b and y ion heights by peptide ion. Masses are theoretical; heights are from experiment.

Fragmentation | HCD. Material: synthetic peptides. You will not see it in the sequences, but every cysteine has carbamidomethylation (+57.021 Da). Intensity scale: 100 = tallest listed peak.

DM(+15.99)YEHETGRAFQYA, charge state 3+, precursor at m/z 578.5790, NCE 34
253.1183 76 y2
263.0696 60 b2
346.6208 4 b5^2+
411.1422 3 b6^2+
426.1329 14 b3
568.2273 18 b9^2+
590.2807 16 y10^2+
603.7458 27 b10^2+
654.8020 4 y11^2+
677.2800 57 b11^2+
736.3337 5 y12^2+
741.3093 100 b12^2+
812.4050 6 y7
821.2770 4 b6
822.8410 4 b13^2+
913.4526 8 y8
922.3247 2 b7
1042.4952 5 y9

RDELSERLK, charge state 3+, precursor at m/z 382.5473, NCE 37
147.1128 8 y1
208.6526 1 y3^2+
260.1969 5 y2
272.1353 82 b2
273.1739 1 y4^2+
301.1506 1 b5^2+
316.6899 2 y5^2+
401.1779 100 b3
416.2980 11 y3
443.7225 8 b7^2+
500.2645 1 b8^2+
514.2620 8 b4
545.3406 11 y4
601.2940 2 b5
632.3726 30 y5
730.3366 3 b6
745.4567 1 y6
874.4993 1 y7
989.5262 1 y8

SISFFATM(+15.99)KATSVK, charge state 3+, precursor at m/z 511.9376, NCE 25
147.1128 6 y1
201.1234 22 b2
246.1812 1 y2
288.1554 3 b3
317.2001 1 y6^2+
333.2133 1 y3
390.7178 1 y7^2+
434.2609 1 y4
441.2417 1 y8^2+
476.7602 5 y9^2+
505.2980 15 y5
515.2573 1 b9^2+
550.2944 15 y10^2+
623.8287 9 y11^2+
633.3930 1 y6
667.3447 100 y12^2+
723.8867 1 y13^2+
780.4284 15 y7
881.4761 2 y8
952.5132 2 y9
1099.5817 1 y10

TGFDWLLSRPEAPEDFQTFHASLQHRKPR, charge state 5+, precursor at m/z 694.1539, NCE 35
159.0764 55 b2
175.1190 34 y1
272.1717 47 y2
306.1448 19 b3
347.2170 4 y5^2+
400.2667 15 y3
410.5706 29 y10^3+
421.1718 34 b4
459.5934 9 y11^3+
467.7883 5 y7^2+
493.2760 9 y12^3+
511.3043 24 y8^2+
535.9622 5 y13^3+
546.8229 55 y9^2+
584.9850 11 y14^3+
607.2511 6 b5
615.3524 87 y10^2+
623.3273 10 y15^3+
687.3461 9 b12^2+
688.8865 68 y11^2+
698.6924 13 y17^3+
722.3715 6 y18^3+
739.4104 100 y12^2+
803.4397 41 y13^2+
833.4192 6 b7
876.9739 40 y14^2+
878.7810 32 y22^3+
916.4756 61 y23^3+
920.4512 7 b8
934.4874 23 y15^2+
954.1703 46 y24^3+
995.4707 23 b17^2+
999.0087 12 y16^2+
1016.1968 11 y25^3+
1047.5350 21 y17^2+
1054.5391 12 y26^3+
1196.1013 9 y20^2+